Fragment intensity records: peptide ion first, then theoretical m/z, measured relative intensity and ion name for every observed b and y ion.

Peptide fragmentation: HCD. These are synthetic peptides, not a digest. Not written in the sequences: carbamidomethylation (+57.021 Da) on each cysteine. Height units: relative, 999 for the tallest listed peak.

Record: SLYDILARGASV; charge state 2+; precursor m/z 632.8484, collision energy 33
118.086	55	y1
201.123	497	b2
205.118	206	y2
364.187	82	b3
393.745	17	y8++
479.214	246	b4
489.278	169	y5
560.315	562	y6
574.309	26	b11++
592.298	52	b5
673.399	999	y7
786.483	605	y8
901.510	913	y9
932.520	74	b8
989.541	39	b9
1060.579	143	b10
1064.573	965	y10
1147.611	49	b11

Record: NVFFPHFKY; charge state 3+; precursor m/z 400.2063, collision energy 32
182.081	296	y1
214.119	99	b2
297.655	617	y4++
310.176	229	y2
346.182	999	y5++
419.716	307	y6++
457.245	432	y3
493.250	32	y7++
594.303	530	y4
691.356	774	y5
838.425	65	y6
985.493	20	y7

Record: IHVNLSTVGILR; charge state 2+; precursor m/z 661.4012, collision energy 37
175.119	138	y1
251.150	999	b2
288.203	25	y2
350.219	280	b3
401.287	8	y3
458.309	57	y4
461.261	2	b9++
464.262	75	b4
557.377	37	y5
577.346	20	b5
604.859	184	y11++
658.425	71	y6
664.378	3	b6
745.457	255	y7
765.425	4	b7
858.541	154	y8
864.494	2	b8
921.515	9	b9
972.584	702	y9
1034.599	6	b10
1071.652	794	y10
1208.711	13	y11

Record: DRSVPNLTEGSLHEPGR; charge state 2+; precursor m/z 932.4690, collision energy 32
175.119	91	y1
272.135	46	b2
329.193	599	y3
359.167	33	b3
458.236	117	y4
595.295	48	y5
669.331	18	b6
703.855	152	y13++
708.379	28	y6
753.389	16	y14++
768.376	122	b14++
782.416	20	b7
816.902	18	b15++
845.413	19	b16++
852.432	181	y8
874.956	999	y16++
883.463	13	b8
981.475	26	y9
1012.506	110	b9
1069.527	21	b10
1082.522	62	y10
1156.559	13	b11
1195.607	36	y11
1269.643	54	b12
1309.650	14	y12
1406.702	260	y13
1505.771	32	y14
1535.745	303	b14
1592.803	71	y15
1689.819	32	b16

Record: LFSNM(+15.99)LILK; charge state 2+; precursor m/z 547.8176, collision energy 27
147.113	96	y1
260.197	130	y2
261.160	320	b2
348.192	30	b3
373.281	44	y3
374.225	7	y6++
417.741	36	y7++
486.365	31	y4
491.276	198	y8++
609.270	14	b5
633.400	29	y5
722.354	20	b6
747.443	90	y6
834.475	999	y7
948.522	6	b8
981.544	173	y8

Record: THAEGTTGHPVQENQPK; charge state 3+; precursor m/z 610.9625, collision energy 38
147.113	173	y1
239.114	999	b2
244.166	657	y2
310.151	277	b3
446.699	63	b9++
470.248	152	y8++
486.267	177	y4
615.310	144	y5
743.368	251	y6
755.332	172	b8
761.368	142	y14++
842.437	152	y7
939.489	706	y8

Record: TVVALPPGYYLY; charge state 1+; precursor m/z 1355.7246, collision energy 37
182.081	22	y1
201.123	709	b2
295.165	109	y2
300.192	685	b3
371.229	238	b4
458.229	28	y3
775.366	263	y6
872.419	999	y7

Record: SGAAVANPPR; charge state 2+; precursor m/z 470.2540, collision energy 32
145.061	253	b2
175.119	60	y1
216.098	576	b3
272.172	30	y2
277.656	8	y5++
287.135	362	b4
327.190	7	y6++
362.709	5	y7++
369.224	399	y3
386.203	77	b5
457.241	19	b6
483.267	296	y4
554.305	999	y5
571.283	6	b7
653.373	637	y6
724.410	408	y7
795.447	63	y8
852.469	20	y9

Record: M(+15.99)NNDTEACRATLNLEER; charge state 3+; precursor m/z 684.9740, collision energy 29
175.119	101	y1
262.086	278	b2
273.648	9	y4++
304.162	187	y2
376.129	74	b3
387.211	8	y6++
433.204	50	y3
491.155	68	b4
546.288	72	y4
551.304	92	y9++
590.229	13	b10++
592.203	13	b5
631.320	247	y10++
660.331	215	y5
666.838	611	y11++
731.359	509	y12++
754.317	17	b13++
773.415	146	y6
781.883	785	y13++
839.397	837	y14++
874.463	79	y7
896.418	999	y15++
953.440	417	y16++

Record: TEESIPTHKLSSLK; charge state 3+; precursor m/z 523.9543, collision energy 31
147.113	191	y1
231.098	563	b2
260.197	51	y2
347.229	37	y3
360.140	50	b3
406.753	70	y7++
434.261	47	y4
447.172	27	b4
457.277	38	y8++
505.803	999	y9++
547.345	63	y5
562.345	118	y10++
605.861	192	y11++
670.383	643	y12++
734.904	159	y13++
812.499	49	y7
913.547	34	y8
1010.599	301	y9

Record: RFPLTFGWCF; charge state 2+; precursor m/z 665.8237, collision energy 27
166.086	158	y1
304.177	131	b2
326.117	772	y2
381.719	6	b6++
401.230	10	b3
410.229	68	b7++
503.269	118	b8++
512.196	51	y3
514.314	162	b4
569.218	23	y4
583.284	131	b9++
615.361	206	b5
716.286	48	y5
762.430	292	b6
817.334	34	y6
819.451	489	b7
1005.531	999	b8
1027.471	75	y8
1165.561	174	b9

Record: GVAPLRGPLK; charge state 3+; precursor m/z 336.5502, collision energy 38
147.113	999	y1
157.097	674	b2
260.197	187	y2
342.232	35	y6++
357.250	71	y3
390.758	273	y7++
414.271	201	y4
570.372	269	y5
683.456	666	y6
780.509	362	y7

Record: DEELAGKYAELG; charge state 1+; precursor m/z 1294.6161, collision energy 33
189.123	16	y2
245.077	324	b2
318.166	6	y3
374.119	999	b3
389.203	5	y4
487.203	506	b4
552.266	17	y5
558.241	304	b5
615.262	144	b6
680.361	147	y6
737.383	199	y7
743.357	83	b7
808.420	99	y8
906.420	405	b8
921.504	30	y9
977.457	188	b9
1050.547	14	y10
1106.500	136	b10
1179.589	15	y11
1219.584	60	b11